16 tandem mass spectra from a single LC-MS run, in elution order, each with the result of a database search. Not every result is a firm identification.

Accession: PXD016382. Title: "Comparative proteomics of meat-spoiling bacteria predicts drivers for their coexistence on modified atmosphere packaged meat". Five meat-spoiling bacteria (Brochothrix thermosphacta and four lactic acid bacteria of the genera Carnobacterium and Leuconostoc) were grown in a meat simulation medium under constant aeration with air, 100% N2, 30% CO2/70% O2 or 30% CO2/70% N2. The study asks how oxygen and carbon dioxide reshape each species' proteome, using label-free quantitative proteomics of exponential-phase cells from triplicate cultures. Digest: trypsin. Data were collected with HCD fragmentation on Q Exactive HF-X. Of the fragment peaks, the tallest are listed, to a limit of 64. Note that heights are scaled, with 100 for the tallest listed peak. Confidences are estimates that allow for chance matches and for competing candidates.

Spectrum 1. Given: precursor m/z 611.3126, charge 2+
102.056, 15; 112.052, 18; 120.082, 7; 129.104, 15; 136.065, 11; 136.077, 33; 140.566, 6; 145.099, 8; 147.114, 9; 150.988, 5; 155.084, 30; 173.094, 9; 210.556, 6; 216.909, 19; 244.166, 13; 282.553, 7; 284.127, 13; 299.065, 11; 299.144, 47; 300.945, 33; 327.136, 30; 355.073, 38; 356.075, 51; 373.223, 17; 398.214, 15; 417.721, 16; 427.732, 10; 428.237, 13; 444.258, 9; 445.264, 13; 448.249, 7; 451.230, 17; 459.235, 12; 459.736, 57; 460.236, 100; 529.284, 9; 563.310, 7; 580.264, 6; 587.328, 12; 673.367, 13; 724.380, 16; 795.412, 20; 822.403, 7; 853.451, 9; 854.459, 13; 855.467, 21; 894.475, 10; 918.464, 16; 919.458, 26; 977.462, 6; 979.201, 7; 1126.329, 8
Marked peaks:
a2	299.144
immonium Y	136.077
b2	327.136
y7	795.412
y6	724.380
y1-H2O	129.104
y7 2+	398.214
y2	244.166
y5	587.328
y8	894.475
y1	147.114
y9 2+	529.284
b8	977.462
Top candidate: YYVAHQTNPK with an M+1 precursor [high, 99%]
Protein's organism: Leuconostoc gelidum

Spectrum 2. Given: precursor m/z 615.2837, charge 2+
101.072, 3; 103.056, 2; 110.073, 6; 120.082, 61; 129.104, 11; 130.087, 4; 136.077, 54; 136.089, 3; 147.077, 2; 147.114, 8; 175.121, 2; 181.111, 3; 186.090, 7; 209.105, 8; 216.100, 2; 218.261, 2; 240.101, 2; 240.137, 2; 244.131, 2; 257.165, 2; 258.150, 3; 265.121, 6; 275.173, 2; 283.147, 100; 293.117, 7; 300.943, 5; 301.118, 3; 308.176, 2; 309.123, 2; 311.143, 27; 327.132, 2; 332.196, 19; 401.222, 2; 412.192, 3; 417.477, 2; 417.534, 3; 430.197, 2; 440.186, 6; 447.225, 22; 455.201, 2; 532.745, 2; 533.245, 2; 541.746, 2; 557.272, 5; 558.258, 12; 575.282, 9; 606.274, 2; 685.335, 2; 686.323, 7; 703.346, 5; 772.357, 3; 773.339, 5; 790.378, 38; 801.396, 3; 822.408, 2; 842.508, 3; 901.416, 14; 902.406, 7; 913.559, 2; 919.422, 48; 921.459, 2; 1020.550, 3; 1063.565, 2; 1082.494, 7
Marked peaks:
a2	283.147
immonium F	120.082
immonium Y	136.077
y8	919.422
y7	790.378
b2	311.143
y4	447.225
y3	332.196
y8-H2O	901.416
y5-NH3	558.258
y1-H2O	129.104
y5	575.282
y1	147.114
y6-NH3	686.323
y9	1082.494
GQ internal	186.090
YE internal	293.117
b3	440.186
YE-CO internal	265.121
y6	703.346
y1-NH3	130.087
y2-NH3	258.150
immonium Q	101.072
QN[Deamidated]G internal	301.118
a3	412.192
y2	275.173
y4-NH3	430.197
y9-H2O 2+ isotope	533.245
y2-H2O	257.165
p-H2O 2+	606.274
SQ internal	216.100
y9-H2O 2+	532.745
y9 2+	541.746
Top candidate: FYESQQN[Deamidated]GQK [high, 99%]
Mass error: +13.7 ppm

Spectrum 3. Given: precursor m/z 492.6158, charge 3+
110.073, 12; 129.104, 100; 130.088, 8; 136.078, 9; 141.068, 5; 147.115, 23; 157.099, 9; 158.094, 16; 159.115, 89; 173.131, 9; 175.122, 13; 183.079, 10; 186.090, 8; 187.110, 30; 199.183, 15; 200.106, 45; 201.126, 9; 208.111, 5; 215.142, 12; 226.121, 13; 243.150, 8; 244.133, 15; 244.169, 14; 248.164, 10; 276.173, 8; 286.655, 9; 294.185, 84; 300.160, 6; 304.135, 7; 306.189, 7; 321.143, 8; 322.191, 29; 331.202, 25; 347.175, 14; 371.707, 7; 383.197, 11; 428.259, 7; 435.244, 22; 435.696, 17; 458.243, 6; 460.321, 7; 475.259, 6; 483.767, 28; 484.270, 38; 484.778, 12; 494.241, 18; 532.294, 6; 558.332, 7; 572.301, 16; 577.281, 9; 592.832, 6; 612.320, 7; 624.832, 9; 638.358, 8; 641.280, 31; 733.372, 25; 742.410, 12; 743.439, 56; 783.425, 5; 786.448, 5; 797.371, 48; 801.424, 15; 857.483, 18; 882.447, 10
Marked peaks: none made
Top candidate: unidentified

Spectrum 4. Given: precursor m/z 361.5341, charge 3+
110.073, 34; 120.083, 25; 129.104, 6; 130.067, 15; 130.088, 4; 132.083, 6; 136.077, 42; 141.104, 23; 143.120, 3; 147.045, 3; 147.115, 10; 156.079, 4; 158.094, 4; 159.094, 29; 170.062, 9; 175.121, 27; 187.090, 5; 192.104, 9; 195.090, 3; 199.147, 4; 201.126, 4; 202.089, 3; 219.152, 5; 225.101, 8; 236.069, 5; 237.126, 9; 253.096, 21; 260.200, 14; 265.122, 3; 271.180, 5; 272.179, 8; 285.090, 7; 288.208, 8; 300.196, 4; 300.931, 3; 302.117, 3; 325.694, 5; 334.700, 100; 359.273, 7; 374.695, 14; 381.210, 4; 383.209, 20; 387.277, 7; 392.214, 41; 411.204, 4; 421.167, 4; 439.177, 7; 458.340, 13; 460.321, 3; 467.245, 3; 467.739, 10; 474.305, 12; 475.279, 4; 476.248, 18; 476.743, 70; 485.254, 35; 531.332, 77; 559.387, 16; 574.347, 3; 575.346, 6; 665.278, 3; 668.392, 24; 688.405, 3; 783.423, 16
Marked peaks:
y6 2+	334.700
y5	531.332
y8-NH3 2+	476.743
y7 2+	392.214
y8 2+	485.254
immonium H	110.073
immonium W	159.094
y1	175.121
y6	668.392
N[Deamidated]H internal	253.096
y7-H2O 2+	383.209
y8-H2O 2+	476.248
y7	783.423
y4	474.305
y2	288.208
N[Deamidated]H-CO internal	225.101
a2	272.179
WN[Deamidated]H internal	439.177
y3	387.277
y2-NH3	271.180
y6-H2O 2+	325.694
y1-NH3	158.094
SVI internal	300.196
HG internal	195.090
WN[Deamidated] internal	302.117
Top candidate: LWN[Deamidated]HGSVIR [high, 99%]
Mass error: +12.5 ppm | Protein's organism: Leuconostoc gelidum

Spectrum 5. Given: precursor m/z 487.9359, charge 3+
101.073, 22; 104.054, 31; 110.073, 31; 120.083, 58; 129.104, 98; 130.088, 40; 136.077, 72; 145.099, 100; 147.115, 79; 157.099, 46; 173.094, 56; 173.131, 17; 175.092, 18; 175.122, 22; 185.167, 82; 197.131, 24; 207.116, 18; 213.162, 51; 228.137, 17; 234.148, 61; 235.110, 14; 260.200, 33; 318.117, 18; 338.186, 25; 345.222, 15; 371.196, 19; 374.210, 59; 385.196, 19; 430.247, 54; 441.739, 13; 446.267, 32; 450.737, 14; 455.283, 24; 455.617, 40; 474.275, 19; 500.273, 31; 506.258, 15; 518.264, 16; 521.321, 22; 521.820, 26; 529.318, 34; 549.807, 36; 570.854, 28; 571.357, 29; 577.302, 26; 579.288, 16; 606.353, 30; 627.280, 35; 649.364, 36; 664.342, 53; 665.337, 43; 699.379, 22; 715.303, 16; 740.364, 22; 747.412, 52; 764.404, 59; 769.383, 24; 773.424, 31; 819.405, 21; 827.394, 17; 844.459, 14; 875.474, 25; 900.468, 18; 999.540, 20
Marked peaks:
y1-H2O	129.104
y1	147.115
y6	664.342
y1-NH3	130.088
y2	260.200
y4	446.267
immonium M	104.054
b7	699.379
Top candidate: AKLEEAGVSMGEIK [fairly high, 90%]
Mass error: +21.4 ppm

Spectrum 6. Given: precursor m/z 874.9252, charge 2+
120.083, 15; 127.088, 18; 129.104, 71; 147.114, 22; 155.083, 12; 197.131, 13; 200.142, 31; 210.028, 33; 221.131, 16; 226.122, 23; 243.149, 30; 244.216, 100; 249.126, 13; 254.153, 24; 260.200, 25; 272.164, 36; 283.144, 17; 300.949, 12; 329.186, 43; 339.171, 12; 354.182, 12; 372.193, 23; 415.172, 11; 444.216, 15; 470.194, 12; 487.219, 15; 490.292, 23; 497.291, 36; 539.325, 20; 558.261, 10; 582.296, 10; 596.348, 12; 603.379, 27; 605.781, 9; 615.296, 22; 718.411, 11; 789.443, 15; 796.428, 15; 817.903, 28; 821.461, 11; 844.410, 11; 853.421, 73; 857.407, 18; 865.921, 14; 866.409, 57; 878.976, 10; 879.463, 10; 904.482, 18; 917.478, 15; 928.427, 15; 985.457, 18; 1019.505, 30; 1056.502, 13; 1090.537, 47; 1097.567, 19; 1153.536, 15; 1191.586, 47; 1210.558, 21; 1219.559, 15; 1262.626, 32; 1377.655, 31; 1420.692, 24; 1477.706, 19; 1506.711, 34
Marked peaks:
y1-H2O	129.104
p-NH3 2+	866.409
y11	1191.586
y10	1090.537
y14	1506.711
y12	1262.626
y13	1377.655
y9	1019.505
b2	243.149
y15 2+	817.903
y5	603.379
y2	260.200
b2-NH3	226.122
y4	490.292
b3	372.193
y1	147.114
y8	904.482
b4	487.219
y7	789.443
KEDA internal	444.216
p-H2O 2+	865.921
b3-H2O	354.182
b4-NH3	470.194
y6	718.411
b5	558.261
Top candidate: [Carbamyl]-AKEDATADDADLTELK [fairly high, 85%]; else other [very low, 15%]
Mass error: +14.1 ppm | Protein's organism: Leuconostoc gelidum

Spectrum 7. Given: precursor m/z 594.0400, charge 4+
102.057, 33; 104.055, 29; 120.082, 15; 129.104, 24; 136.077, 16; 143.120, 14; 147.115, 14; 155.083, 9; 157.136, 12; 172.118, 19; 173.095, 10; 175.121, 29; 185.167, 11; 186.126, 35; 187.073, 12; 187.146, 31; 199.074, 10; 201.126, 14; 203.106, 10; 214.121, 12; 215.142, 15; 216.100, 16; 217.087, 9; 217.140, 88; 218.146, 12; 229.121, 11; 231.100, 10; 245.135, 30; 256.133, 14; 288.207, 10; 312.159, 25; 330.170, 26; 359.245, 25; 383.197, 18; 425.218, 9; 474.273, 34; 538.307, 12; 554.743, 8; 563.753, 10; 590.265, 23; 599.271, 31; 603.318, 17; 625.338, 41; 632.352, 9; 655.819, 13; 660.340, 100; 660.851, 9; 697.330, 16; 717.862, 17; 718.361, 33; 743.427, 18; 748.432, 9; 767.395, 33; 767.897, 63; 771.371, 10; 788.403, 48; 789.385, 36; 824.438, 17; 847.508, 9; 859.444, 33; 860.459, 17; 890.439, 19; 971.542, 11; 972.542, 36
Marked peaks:
y6	660.340
y7	789.385
y4	474.273
a1	102.057
b10 2+	599.271
immonium M	104.055
y1	175.121
y3	359.245
b10-H2O 2+	590.265
y8	890.439
y5	603.318
b12-H2O 2+	697.330
b11 2+	655.819
y7-H2O	771.371
y2	288.207
b9 2+	563.753
b9-H2O 2+	554.743
Top candidate: EQHKDIEMDAITATEGEDAIR with an M+1 precursor [high, 99%]

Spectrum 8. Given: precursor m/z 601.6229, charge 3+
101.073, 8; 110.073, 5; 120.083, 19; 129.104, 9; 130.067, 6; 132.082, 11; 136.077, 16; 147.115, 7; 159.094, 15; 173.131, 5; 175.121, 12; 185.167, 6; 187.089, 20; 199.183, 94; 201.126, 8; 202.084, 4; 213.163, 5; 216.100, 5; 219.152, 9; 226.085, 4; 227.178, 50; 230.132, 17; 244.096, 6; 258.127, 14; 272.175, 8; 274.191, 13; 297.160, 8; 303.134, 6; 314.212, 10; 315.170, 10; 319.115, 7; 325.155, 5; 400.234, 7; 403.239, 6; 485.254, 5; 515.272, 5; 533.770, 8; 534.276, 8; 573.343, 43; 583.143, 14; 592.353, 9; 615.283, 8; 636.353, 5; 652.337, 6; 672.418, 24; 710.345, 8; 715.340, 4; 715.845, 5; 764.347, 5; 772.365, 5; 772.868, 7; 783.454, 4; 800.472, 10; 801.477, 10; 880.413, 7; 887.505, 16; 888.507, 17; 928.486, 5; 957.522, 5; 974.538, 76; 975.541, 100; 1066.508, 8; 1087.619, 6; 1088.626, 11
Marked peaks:
a2	230.132
immonium Y	136.077
immonium W	159.094
b2	258.127
y1	175.121
y9 2+	615.283
y2	272.175
immonium Q	101.073
y12 2+ isotope	772.868
y3	400.234
y7	880.413
immonium H	110.073
y12 2+	772.365
y11 2+ isotope	715.845
y11 2+	715.340
Top candidate: AWNSLYWNNHDQPR with an M+2 precursor [fairly high, 90%]

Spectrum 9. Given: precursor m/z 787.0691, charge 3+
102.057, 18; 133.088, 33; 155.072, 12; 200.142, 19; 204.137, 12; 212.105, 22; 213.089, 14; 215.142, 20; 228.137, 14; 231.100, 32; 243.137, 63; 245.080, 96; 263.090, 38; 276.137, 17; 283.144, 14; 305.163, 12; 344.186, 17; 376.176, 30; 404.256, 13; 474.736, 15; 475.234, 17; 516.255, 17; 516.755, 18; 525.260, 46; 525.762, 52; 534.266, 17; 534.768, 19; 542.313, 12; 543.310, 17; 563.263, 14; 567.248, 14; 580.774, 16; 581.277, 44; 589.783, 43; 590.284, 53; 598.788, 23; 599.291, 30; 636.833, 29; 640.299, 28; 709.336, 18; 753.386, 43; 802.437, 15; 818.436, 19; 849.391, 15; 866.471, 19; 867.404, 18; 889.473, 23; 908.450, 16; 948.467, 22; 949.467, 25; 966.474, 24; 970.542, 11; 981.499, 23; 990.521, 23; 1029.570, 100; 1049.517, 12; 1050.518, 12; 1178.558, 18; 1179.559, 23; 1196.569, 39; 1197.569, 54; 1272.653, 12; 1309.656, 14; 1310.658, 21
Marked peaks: none made
Top candidate: not identified

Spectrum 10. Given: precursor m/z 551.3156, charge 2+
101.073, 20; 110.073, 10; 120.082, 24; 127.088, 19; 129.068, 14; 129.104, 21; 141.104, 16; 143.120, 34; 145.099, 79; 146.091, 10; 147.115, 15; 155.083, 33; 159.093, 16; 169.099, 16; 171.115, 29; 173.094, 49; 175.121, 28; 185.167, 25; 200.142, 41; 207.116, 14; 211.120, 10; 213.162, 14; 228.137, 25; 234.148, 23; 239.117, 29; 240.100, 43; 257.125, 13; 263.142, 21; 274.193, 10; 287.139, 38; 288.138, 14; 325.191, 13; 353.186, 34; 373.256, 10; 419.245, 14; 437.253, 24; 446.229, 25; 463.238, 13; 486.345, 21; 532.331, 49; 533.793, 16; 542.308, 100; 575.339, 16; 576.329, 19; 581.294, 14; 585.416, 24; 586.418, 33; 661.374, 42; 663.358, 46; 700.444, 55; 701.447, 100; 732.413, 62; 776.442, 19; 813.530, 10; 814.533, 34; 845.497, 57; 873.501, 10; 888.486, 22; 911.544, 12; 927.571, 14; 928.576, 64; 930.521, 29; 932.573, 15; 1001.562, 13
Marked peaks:
p-NH3 2+	542.308
y6	663.358
a3	200.142
a2	143.120
y9	930.521
b2	171.115
b3	228.137
y8 2+	437.253
y1-H2O	129.104
y5	576.329
y7	776.442
y1	147.115
y10	1001.562
y4	463.238
b4	325.191
y8	873.501
Top candidate: VAGPLSLMNAK with an M+1 precursor [high, 99%]
Protein's organism: Leuconostoc gelidum

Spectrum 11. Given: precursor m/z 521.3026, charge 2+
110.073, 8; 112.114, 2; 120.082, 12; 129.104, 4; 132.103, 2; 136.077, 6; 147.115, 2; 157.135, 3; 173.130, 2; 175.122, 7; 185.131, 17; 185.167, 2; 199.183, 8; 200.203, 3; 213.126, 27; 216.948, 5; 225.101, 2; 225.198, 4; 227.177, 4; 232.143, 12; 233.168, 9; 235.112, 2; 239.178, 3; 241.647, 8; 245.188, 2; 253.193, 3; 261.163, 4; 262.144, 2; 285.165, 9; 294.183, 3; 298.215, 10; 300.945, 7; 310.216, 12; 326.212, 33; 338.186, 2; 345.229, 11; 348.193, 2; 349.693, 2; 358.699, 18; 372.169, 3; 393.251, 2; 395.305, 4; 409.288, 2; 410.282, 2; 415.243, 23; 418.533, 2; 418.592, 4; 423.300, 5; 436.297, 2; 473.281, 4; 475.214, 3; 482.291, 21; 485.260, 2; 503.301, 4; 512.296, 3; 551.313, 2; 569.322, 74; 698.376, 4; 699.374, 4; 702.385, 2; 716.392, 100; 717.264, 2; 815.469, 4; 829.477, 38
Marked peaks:
y6	716.392
y5	569.322
y7	829.477
b3	326.212
b2	213.126
y7 2+	415.243
y4	482.291
y6 2+	358.699
a2	185.131
immonium F	120.082
y2	232.143
y3	345.229
a3	298.215
LF-CO internal	233.168
y5 2+	285.165
IL-CO internal	199.183
immonium H	110.073
y4 2+	241.647
y1	175.122
b4	473.281
LF internal	261.163
y6-H2O	698.376
IL internal	227.177
p-H2O 2+	512.296
FSH internal	372.169
y5-H2O	551.313
FS internal	235.112
SHL internal	338.186
SH internal	225.101
LFSH internal	485.260
y6-H2O 2+	349.693
LFS internal	348.193
Top candidate: [Formyl]-AILFSHLGR [fairly high, 85%]; else other [very low, 15%]
Mass error: +13.4 ppm

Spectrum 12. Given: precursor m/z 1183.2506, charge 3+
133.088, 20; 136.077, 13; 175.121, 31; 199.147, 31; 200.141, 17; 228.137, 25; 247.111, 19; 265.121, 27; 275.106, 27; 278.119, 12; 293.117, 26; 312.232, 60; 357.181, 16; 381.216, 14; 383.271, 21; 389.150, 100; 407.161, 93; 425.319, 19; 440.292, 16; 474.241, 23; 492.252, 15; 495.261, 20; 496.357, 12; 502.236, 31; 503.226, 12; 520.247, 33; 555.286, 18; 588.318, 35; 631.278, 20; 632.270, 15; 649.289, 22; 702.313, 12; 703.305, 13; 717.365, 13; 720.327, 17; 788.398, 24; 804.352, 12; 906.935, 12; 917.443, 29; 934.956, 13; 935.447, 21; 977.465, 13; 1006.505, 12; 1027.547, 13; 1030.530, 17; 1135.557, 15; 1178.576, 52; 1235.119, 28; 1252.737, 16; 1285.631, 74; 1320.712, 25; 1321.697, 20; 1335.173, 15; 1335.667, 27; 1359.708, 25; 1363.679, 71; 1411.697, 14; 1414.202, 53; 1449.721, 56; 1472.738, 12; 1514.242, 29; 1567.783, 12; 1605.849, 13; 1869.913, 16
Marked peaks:
b3-H2O	389.150
b3	407.161
y22 2+	1285.631
y24 2+	1363.679
y26 2+	1449.721
y25 2+	1414.202
y20 2+	1178.576
y5	588.318
b4	520.247
b4-H2O	502.236
y1	175.121
y27 2+	1514.242
y8	917.443
y21 2+	1235.119
b2-H2O	275.106
a2	265.121
y23 2+ isotope	1335.667
b2	293.117
NL internal	228.137
y12	1359.708
y7	788.398
b5	649.289
b5-H2O	631.278
y9	1030.530
NL-CO internal	200.141
b6	720.327
NLE internal	357.181
y23 2+	1335.173
a4	492.252
b5-NH3	632.270
immonium Y	136.077
y14	1605.849
b6-NH3	703.305
y6	717.365
b9	977.465
y17 2+	1006.505
b4-NH3	503.226
b6-H2O	702.313
YN internal	278.119
b7-NH3	804.352
Top candidate: EYNLEATGVTLSQEQYDFVSNKIEAEGLQDR with an M+1 precursor [high, 99%]
Protein's organism: Leuconostoc gelidum

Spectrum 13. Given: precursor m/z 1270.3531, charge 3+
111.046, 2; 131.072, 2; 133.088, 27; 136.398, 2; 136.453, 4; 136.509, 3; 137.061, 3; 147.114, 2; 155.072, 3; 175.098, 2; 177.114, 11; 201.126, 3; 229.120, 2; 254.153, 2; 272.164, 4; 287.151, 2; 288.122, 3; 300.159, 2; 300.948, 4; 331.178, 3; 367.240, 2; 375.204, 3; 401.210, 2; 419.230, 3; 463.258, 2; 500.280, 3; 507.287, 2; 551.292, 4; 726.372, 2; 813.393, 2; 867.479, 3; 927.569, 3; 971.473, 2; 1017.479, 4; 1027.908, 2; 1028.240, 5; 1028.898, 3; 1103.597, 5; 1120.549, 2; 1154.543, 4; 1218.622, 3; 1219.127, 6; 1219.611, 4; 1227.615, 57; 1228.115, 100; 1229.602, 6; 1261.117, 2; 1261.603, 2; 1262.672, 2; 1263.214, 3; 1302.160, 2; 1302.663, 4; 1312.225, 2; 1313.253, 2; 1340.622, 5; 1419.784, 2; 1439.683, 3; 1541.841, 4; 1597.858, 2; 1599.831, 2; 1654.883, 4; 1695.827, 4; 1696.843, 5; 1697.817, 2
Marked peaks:
y30 2+	1654.883
y28 2+	1541.841
y23 2+	1263.214
b5	500.280
y8	927.569
y1	147.114
b7	726.372
y29-NH3 2+	1597.858
b16	1599.831
y12	1419.784
Top candidate: VLSEAPEPM[Oxidation]TIVATGSYTN[Deamidated]IALLIQNHPELISQIK with an M+1 precursor [very low, 30%]; else VLSEAPEPM[Oxidation]TIVATGSYTNIALLIQN[Deamidated]HPELISQIK with an M+1 precursor [very low, 20%]; else VLSEAPEPM[Oxidation]TIVATGSYTNIALLIQ[Deamidated]NHPELISQIK with an M+1 precursor [very low, 5%]; else other [low, 45%]

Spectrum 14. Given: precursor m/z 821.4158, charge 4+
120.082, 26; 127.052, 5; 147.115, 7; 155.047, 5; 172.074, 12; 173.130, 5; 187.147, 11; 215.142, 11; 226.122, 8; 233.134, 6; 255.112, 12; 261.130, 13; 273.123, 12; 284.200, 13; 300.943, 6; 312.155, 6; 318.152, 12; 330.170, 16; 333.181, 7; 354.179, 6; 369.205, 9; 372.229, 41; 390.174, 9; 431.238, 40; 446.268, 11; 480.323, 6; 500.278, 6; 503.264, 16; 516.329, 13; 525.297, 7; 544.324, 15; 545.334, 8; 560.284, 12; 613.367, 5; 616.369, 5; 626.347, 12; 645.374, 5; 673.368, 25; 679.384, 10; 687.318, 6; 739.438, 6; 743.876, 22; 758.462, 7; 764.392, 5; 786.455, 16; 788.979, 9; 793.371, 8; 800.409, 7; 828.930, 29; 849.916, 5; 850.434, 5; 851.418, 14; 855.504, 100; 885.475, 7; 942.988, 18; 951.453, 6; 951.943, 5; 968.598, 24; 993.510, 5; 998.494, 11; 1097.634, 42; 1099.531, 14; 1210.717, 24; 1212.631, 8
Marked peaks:
y3	372.229
immonium F	120.082
y4	503.264
y7	851.418
y9	1099.531
b2	172.074
b3	273.123
b3-H2O	255.112
y8	998.494
y10	1212.631
y13-H2O 2+	800.409
y1	147.115
b4-H2O	354.179
y6	764.392
b2-NH3	155.047
Top candidate: GNTVTFNLAHPMPHFEYLLTFSNFMPQK with an M+1 precursor [fairly high, 85%]; else other [very low, 15%]

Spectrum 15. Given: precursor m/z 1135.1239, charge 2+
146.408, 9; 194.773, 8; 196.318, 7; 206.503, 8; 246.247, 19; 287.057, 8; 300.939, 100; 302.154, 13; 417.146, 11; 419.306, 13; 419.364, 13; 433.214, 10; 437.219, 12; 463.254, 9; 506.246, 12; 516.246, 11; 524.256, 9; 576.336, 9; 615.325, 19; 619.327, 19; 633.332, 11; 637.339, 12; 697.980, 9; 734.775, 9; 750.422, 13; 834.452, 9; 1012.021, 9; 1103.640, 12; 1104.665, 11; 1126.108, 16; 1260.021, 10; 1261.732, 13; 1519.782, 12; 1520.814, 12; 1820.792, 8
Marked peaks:
b6-H2O	619.327
p-H2O 2+	1126.108
y12	1261.732
b7	750.422
y14	1519.782
b5-H2O	506.246
b4	437.219
b6	637.339
y10	1103.640
y4	463.254
b5	524.256
y5	576.336
Top candidate: [Formyl]-HGTISLIEEGTPVFALLTQSK [very low, 30%]; else HGT[Formyl]ISLIEEGTPVFALLTQSK [very low, 10%]; else other [low, 60%]
These differ only in where the modification sits.

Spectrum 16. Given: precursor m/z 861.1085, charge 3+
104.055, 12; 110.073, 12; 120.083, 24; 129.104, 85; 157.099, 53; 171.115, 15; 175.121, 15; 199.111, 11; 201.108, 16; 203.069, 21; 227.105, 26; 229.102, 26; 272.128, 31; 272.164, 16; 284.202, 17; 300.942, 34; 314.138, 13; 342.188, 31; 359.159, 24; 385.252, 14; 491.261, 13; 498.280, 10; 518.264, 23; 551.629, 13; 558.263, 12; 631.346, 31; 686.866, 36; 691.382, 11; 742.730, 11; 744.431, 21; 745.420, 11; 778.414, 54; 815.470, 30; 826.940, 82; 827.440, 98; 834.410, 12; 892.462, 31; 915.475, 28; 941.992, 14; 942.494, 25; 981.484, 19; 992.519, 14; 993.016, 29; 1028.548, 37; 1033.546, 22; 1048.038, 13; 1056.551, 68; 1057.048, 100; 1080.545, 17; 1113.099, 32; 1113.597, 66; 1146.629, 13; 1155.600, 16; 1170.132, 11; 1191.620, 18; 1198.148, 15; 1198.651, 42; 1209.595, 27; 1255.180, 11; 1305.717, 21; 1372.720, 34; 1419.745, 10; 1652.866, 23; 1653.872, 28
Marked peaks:
y11 2+	686.866
y11	1372.720
y5	631.346
y7	815.470
b10	1209.595
immonium F	120.083
y4	518.264
y8	1033.546
y6	744.431
b8	981.484
b9	1080.545
y1	175.121
y9	1146.629
b7	834.410
Top candidate: KLDTNDFFVEPEIW[Dioxidation]AILDEVR [fairly high, 90%]
Mass error: +11.2 ppm